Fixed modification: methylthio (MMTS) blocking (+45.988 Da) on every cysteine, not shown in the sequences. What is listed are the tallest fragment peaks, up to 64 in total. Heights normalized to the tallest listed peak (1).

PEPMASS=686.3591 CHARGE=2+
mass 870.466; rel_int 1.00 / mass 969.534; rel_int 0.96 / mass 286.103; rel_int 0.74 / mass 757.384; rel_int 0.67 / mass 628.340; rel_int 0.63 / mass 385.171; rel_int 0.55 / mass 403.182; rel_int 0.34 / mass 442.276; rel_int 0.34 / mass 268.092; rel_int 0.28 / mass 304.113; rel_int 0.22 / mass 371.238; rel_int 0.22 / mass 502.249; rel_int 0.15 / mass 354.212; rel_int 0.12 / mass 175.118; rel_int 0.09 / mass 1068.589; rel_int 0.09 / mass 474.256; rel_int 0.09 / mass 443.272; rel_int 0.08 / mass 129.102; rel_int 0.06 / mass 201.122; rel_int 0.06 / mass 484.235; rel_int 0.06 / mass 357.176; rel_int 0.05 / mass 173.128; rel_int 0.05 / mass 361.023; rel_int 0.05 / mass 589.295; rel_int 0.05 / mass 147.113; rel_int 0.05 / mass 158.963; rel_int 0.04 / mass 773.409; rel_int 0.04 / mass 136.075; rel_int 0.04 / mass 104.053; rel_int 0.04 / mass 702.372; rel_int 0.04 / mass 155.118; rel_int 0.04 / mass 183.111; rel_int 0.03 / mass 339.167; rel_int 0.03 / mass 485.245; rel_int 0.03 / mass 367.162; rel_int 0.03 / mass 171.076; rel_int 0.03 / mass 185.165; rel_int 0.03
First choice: DSTVVIEGEAPVR
Confidence: almost certain
Not ruled out: none found
Modified residues: none; Molecular formula: C58H98N16O22; Monoisotopic mass: 1370.7042 Da; Mass error: -0.4 ppm; Matched intensity: 85%; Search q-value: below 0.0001; Source protein: Manganese transporter SMF1 (SMF1, P38925); Location: 35-47
Fragment matches:
int(TV-CO)	173.128
y1	175.118
int(TV-H2O)	183.111
int(TV)	201.122
b3-H2O	286.103
b3	304.113
y3-NH3	354.212
y3	371.238
b4-H2O	385.171
b4	403.182
y4	442.276
a5	474.256
b5-H2O	484.235
b5	502.249
y6	628.340
y7	757.384
y8	870.466
y9	969.534

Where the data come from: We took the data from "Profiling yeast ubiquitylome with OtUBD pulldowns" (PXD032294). The sample was sourced from Saccharomyces cerevisiae. Experimental condition: material: whole cell lysate, affinity pulldown eluate; medium: YPD; time: mid-exponential phase. enzyme=trypsin. Which instrument? Q Exactive.